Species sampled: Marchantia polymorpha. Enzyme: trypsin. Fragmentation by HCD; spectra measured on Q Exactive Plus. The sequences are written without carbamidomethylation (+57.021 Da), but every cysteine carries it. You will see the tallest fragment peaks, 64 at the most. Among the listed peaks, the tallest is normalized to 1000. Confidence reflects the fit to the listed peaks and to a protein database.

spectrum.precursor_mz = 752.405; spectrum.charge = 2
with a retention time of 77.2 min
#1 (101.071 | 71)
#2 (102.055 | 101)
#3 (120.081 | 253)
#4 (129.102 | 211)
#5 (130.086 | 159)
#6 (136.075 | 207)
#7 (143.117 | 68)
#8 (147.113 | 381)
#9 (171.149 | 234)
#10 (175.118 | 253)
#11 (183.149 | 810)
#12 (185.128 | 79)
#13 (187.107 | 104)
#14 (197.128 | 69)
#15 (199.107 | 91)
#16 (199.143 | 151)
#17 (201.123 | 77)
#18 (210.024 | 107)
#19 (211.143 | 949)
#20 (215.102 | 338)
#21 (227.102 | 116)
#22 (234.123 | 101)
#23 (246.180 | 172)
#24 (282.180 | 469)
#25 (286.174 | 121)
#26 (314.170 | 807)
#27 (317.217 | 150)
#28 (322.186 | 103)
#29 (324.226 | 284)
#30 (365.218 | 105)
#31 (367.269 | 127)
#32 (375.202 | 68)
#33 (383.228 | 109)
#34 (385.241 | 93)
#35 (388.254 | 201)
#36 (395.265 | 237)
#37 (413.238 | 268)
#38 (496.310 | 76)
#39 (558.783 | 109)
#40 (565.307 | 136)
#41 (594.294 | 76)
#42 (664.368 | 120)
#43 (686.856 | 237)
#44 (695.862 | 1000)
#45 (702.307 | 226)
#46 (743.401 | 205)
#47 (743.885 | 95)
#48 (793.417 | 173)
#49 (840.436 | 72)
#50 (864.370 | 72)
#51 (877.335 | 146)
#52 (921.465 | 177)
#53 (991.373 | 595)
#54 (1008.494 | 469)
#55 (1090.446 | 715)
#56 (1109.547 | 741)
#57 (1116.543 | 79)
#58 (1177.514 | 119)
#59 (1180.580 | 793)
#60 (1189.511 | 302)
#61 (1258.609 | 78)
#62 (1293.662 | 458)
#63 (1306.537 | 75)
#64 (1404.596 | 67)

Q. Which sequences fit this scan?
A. LPLATSQEFEAAVK (prob. 99%)

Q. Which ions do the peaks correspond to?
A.
147.113	y1
246.180	y2
317.217	y3
388.254	y4
664.368	y6
921.465	y8
1008.494	y9
1109.547	y10
1180.580	y11
1293.662	y12
695.862	y13 2+
211.143	b2
324.226	b3
395.265	b4
496.310	b5
840.436	b8
1116.543	b10
129.102	y1-H2O
130.086	y1-NH3
686.856	y13-H2O 2+
183.149	a2
367.269	a4
743.401	p-H2O 2+
743.885	p-NH3 2+
185.128	int LA
282.180	int PLA
286.174	int LAT
383.228	int PLAT
101.071	imm(Q)
102.055	imm(E)
120.081	imm(F)

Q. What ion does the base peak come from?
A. That's y13 2+ at m/z 695.862, in other words the last 13 residues (PLATSQEFEAAVK), charge 2+.

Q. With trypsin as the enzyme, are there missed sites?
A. None were missed.

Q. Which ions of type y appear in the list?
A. y1, y2, y3, y4, y6, y8, y9, y10, y11, y12 and y13.

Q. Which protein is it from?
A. methylmalonate-semialdehyde dehydrogenase (CoA acylating) (AXG93_4625s1120, A0A176VVT7), residues 233 to 246; number of other genes with the same peptide: 1.